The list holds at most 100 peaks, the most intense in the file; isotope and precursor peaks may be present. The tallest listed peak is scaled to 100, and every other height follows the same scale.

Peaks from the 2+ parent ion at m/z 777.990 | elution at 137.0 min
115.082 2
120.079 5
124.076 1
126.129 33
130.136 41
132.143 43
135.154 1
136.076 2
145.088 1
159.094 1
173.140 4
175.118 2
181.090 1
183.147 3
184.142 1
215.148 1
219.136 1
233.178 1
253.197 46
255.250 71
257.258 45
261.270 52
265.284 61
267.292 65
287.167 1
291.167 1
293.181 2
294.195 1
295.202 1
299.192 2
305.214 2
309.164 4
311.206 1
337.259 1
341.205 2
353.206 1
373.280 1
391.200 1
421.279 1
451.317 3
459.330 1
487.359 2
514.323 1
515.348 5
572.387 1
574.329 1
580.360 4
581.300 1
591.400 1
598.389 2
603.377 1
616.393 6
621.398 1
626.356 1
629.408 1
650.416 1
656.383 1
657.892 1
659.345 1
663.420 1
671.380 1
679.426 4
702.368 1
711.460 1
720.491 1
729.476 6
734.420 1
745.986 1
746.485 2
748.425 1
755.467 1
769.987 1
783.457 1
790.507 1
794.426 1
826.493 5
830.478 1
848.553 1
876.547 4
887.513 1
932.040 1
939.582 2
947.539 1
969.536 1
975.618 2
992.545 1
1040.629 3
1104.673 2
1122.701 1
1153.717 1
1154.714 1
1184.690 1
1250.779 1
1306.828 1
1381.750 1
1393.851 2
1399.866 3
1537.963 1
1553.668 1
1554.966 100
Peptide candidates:
#1 (tmtpro)-PITLFVEK(tmtpro) | very likely
Modified residues: a TMTpro tag on the N-terminus and a TMTpro tag on K8; Formula: C62[13C]14H125N11[15N]4O18; Calculated mass: 1553.9678 Da; Order taken from the database: none
Peaks accounted for: 120.079: imm(F) | 126.129: reporter ion | 130.136: reporter ion | 132.143: reporter ion | 135.154: reporter ion | 305.214: whole tag | 451.317: y1 | 487.359: a2 | 515.348: b2 | 580.360: y2 | 598.389: b3-H2O | 616.393: b3 | 679.426: y3 | 711.460: b4-H2O | 729.476: b4 | 826.493: y4 | 848.553: a5 | 876.547: b5 | 939.582: y5 | 975.618: b6 | 1040.629: y6 | 1104.673: b7 | 1153.717: y7 | 1154.714: y7 13C | 1554.966: p

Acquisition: The biological source of the sample is Cricetulus griseus. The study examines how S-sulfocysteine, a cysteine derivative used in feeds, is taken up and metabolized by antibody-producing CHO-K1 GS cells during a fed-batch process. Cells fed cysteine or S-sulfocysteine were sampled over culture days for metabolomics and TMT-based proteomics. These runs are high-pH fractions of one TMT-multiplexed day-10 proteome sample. Sample details: run type: fraction series; strain: CHO-K1 GS; material: cells; extract: tryptic peptides, high pH reversed-phase fraction; fraction: fraction 4. Digested with trypsin. Spectra from timsTOF Pro.